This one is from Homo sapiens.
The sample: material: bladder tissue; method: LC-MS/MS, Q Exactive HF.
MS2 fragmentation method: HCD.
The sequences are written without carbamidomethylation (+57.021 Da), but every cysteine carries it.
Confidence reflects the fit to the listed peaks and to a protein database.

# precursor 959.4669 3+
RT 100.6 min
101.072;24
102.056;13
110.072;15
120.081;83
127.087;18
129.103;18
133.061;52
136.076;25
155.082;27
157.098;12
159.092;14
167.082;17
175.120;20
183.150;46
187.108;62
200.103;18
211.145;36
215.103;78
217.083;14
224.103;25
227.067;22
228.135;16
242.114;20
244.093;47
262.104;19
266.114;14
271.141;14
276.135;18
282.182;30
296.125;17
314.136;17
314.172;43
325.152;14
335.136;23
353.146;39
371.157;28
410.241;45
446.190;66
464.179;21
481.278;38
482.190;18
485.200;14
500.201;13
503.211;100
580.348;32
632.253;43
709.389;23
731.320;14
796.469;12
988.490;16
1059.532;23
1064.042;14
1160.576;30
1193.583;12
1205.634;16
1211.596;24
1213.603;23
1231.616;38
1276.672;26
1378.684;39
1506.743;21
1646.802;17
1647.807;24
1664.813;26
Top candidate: DVVFNYLHATAFQGTPLAQAVEGPSEN picked at isotope +1
ID confidence: probable
Other contenders: -
PTMs: none
Formula: C129H191N33O42
Calculated mass: 2874.3824 Da
Intensity explained: 81%
Organism: Homo sapiens
Measured neutral mass: 2875.379 Da (M+1 peak)
Order taken from the database: D1-V2, F4-H8, G14-T15, P16-A20, P24-S25
Fragment assignments: imm Q (101.072) | imm E (102.056) | imm H (110.072) | imm F (120.081) | int. GP-CO (127.087) | y1 (133.061) | imm Y (136.076) | int. GP (155.082) | int. PL-CO (183.150) | a2 (187.108) | int. AQ (200.103) | int. PL (211.145) | b2 (215.103) | int. SE (217.083) | int. GPS-H2O (224.103) | int. GPS (242.114) | y2-H2O (244.093) | y2 (262.104) | int. AQA (271.141) | int. FQ (276.135) | int. PLA (282.182) | int. PSE-H2O (296.125) | int. PSE (314.136) | b3 (314.172) | int. EGPS (371.157) | int. PLAQ (410.241) | y4 (446.190) | int. PLAQA (481.278) | y5-H2O (485.200) | y5 (503.211) | int. PLAQAV (580.348) | y6 (632.253) | y7 (731.320) | b8 (988.490) | b9 (1059.532) | b20-H2O²⁺ (1064.042) | b10 (1160.576) | y12-H2O (1193.583) | y12 (1211.596) | b11-H2O (1213.603) | b11 (1231.616) | b12 (1378.684) | b13 (1506.743) | b15-H2O (1646.802) | b15-H2O M+1 (1647.807) | b15 (1664.813)